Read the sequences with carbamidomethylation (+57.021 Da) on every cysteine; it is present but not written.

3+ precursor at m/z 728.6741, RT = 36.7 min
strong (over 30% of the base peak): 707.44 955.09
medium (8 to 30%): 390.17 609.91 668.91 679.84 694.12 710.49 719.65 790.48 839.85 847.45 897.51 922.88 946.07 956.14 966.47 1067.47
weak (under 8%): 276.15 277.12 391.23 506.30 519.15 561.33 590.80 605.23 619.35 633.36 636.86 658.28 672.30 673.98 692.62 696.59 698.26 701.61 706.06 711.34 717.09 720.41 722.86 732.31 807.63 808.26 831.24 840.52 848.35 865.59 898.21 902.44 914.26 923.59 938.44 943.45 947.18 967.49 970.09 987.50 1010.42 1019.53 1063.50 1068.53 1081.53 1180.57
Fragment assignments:
y6	633.36
y9	966.47
y10	1081.53
y11++	619.35
y12++	668.91
y14++	790.48
y15++	839.85
y16++	897.51
y17++	955.09
y18+++	679.84
b2	276.15
b4	506.30
b5	605.23
b10++	609.91
b17++	970.09
y17-H2O++	946.07
b14-H2O++	847.45
y9 M+1	967.49
Suggested sequence: FKDDVNEVRN(+0.98)GM(+15.99)ECGIGVK (prob. 95%)
Modified residues: deamidation on N10 and oxidation on M12 | Elemental formula: C90H146N26O33S2 | Calculated monoisotopic mass: 2182.9987 Da | Matched intensity: 49% | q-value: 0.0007 | Protein: Translation initiation factor IF-2 (infB, P0A706) | Position in protein: 848-866 | Neutral mass: 2183.000 Da | Order not shown by the fragments: N6-E7, G11-E13, C14-G17, V18-K19

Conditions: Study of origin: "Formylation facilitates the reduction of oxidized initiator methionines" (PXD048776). The sample was obtained from Escherichia coli. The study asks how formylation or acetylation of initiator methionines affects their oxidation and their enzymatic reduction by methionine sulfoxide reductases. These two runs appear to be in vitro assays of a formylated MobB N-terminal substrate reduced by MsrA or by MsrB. The sample: method: C18 nanoLC, Orbitrap Fusion Lumos, positive mode, DDA CID. Enzymatic digestion was performed using trypsin. How were the ions fragmented? By CID. Low-resolution MS/MS; allow 0.5 m/z on fragment masses.